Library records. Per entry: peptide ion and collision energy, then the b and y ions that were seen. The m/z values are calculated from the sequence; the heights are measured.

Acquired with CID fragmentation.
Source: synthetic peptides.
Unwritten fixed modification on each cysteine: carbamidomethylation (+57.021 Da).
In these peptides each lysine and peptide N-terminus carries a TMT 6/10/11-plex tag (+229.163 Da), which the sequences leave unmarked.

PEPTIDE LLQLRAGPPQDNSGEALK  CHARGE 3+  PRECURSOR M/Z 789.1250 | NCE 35
343.254 80 b1
376.276 120 y1
427.295 40 b5++
456.338 60 b2
462.813 10 b6++
489.360 70 y2
491.324 40 b7++
531.785 20 y8++
539.850 20 b8++
560.397 150 y3
584.397 80 b3
588.377 30 b9++
644.341 20 y10++
652.406 60 b10++
689.440 40 y4
692.867 80 y11++
697.481 40 b4
709.919 999 b11++
721.378 20 y12++
746.461 120 y5
756.896 30 y13++
766.941 60 b12++
810.457 50 b13++
833.493 70 y6
834.947 50 y14++
838.968 50 b14++
853.582 20 b5
891.489 80 y15++
903.489 200 b15++
924.619 30 b6
939.008 130 b16++
947.536 410 y7
955.518 80 y16++
981.641 80 b7
995.550 90 b17++
1012.060 250 y17++
1062.563 40 y8
1078.693 10 b8
1190.621 20 y9
1287.674 30 y10
1384.727 20 y11
1418.832 30 b11
1441.748 10 y12
1512.786 10 y13

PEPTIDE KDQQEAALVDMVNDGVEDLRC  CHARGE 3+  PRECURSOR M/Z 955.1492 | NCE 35
335.150 30 y2
351.731 120 b2++
415.760 20 b3++
424.700 10 y7++
448.234 290 y3
479.790 50 b4++
544.311 230 b5++
563.261 70 y4
579.830 470 b6++
587.428 20 b1
615.348 709 b7++
671.890 649 b8++
692.303 120 y5
702.455 130 b2
711.803 10 y12++
721.424 370 b9++
778.938 999 b10++
791.372 40 y6
817.879 10 y14++
830.514 80 b3
844.458 330 b11++
848.393 549 y7
893.992 260 b12++
958.572 20 b4
963.420 100 y8
1008.527 679 b14++
1037.038 60 b15++
1077.463 420 y9
1086.572 190 b16++
1087.615 100 b5
1151.094 130 b17++
1158.652 60 b6
1176.531 210 y10
1208.607 450 b18++
1229.689 70 b7
1265.149 120 b19++
1307.572 230 y11
1342.773 90 b8
1422.599 300 y12
1441.842 50 b9
1521.667 130 y13
1556.868 30 b10
1634.751 50 y14
1705.788 20 y15
1776.825 20 y16

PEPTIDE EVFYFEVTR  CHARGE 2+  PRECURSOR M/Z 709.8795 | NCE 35
276.167 20 y2
359.213 390 b1
375.235 270 y3
458.281 270 b2
504.278 40 y4
605.350 340 b3
651.346 130 y5
768.413 569 b4
814.409 270 y6
915.481 370 b5
961.478 599 y7
1044.524 999 b6
1060.546 609 y8
1143.592 330 b7
1244.640 160 b8

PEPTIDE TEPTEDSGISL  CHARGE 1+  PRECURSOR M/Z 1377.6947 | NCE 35
460.260 190 b2
557.313 10 b3
658.361 40 b4
787.404 210 b5
902.430 999 b6
918.441 100 y9
989.462 150 b7
1046.484 410 b8
1047.484 40 y10
1159.568 849 b9
1246.600 310 b10

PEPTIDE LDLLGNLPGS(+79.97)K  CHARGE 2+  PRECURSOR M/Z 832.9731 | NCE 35
343.254 100 b1
376.276 440 y1
458.281 270 b2
491.252 10 y7++
543.274 70 y2
547.794 80 y8++
571.365 140 b3
600.296 160 y3
604.336 240 y9++
661.850 90 y10++
684.449 210 b4
697.348 999 y4
741.471 80 b5
810.432 649 y5
855.514 160 b6
924.475 30 y6
968.598 579 b7
981.497 110 y7
1065.651 20 b8
1094.581 50 y8
1122.672 50 b9
1207.665 90 y9
1289.670 60 b10
1322.692 70 y10

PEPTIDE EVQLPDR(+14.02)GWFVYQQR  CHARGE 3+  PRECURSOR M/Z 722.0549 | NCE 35
303.178 20 y2
359.213 70 b1
420.722 20 y6++
431.236 50 y3
458.281 80 b2
541.314 80 b7++
542.272 60 y8++
569.825 20 b8++
586.340 240 b3
594.299 100 y4
627.331 999 y9++
662.864 70 b9++
693.368 120 y5
699.424 270 b4
736.398 160 b10++
785.933 390 b11++
796.477 20 b5
840.436 150 y6
853.942 60 y13++
867.464 230 b12++
903.476 270 y14++
911.504 330 b6
931.494 230 b13++
995.523 60 b14++
1026.516 100 y7
1081.620 10 b7
1083.537 190 y8

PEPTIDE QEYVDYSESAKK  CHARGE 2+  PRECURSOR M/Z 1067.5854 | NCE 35
358.229 70 b1
376.276 60 y1
487.271 220 b2
635.874 210 y7++
650.335 230 b3
693.387 20 y8++
733.534 140 y2
742.922 10 y9++
749.403 170 b4
804.571 80 y3
824.453 90 y10++
864.430 999 b5
879.951 140 b11++
888.975 120 y11++
891.603 310 y4
1020.645 80 y5
1027.493 689 b6
1107.677 200 y6
1114.525 90 b7
1243.568 150 b8
1270.741 859 y7
1330.600 30 b9
1385.768 250 y8
1401.637 40 b10
1484.836 120 y9
1647.899 110 y10
1758.895 100 b11
1776.942 80 y11

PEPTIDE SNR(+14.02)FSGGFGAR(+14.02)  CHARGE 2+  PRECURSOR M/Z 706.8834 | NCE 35
260.172 30 y2
261.145 20 y5++
289.656 60 y6++
317.193 210 y3
333.172 30 y7++
406.706 60 y8++
418.235 40 b5++
431.245 250 b2
446.746 80 b6++
464.262 90 y4
475.256 120 b7++
491.764 210 y9++
521.283 100 y5
548.790 240 b8++
577.301 689 b9++
578.305 230 y6
601.362 250 b3
612.820 490 b10++
665.337 589 y7
748.430 50 b4
812.405 579 y8
835.462 100 b5
892.484 100 b6
949.505 110 b7
982.522 80 y9
1096.565 130 y10
1153.595 170 b9
1224.632 999 b10

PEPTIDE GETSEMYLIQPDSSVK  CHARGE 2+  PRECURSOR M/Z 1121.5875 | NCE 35
376.276 120 y1
416.234 10 b2
475.344 60 y2
562.376 40 y3
604.314 40 b4
649.408 539 y4
733.357 360 b5
764.435 50 y5
819.934 150 y12++
861.488 999 y6
863.450 70 y13++
864.397 230 b6
913.974 40 y14++
978.495 40 y15++
989.547 410 y7
1027.460 539 b7
1102.631 160 y8
1140.544 450 b8
1215.715 200 y9
1253.629 629 b9
1378.778 90 y10
1381.687 440 b10
1509.818 90 y11
1593.767 250 b12
1725.893 20 y13
1767.831 10 b14
1866.899 30 b15

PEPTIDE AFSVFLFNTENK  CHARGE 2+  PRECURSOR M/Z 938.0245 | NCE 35
301.207 170 b1
376.276 150 y1
448.276 260 b2
490.319 350 y2
491.264 50 y6++
535.308 500 b3
619.361 190 y3
634.376 579 b4
714.390 30 y10++
720.409 300 y4
781.445 859 b5
834.452 629 y5
894.529 859 b6
981.520 949 y6
1041.597 410 b7
1094.604 609 y7
1155.640 200 b8
1241.673 999 y8
1256.688 80 b9
1340.741 230 y9
1385.730 210 b10
1427.773 280 y10
1499.773 90 b11
1574.842 250 y11